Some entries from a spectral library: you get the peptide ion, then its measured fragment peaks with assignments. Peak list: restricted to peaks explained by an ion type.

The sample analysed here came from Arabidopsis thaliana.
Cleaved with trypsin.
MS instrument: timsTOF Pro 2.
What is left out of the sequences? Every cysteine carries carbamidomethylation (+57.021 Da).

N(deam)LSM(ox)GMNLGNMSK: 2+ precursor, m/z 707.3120
951.437  100 "y9"
593.249  24 "y11++"
763.378  23 "y7"
698.804  20 "prec-NH3++"
536.244  19 "y5"
316.151  11 "b3"
698.300  8 "prec-H2O++"
632.304  8 "y6-NH3"
935.381  8 "b9"
584.729  7 "y11-NH3++"
201.124  6 "a2"
1249.517  6 "b12-H2O"
Estimated confidence: fairly high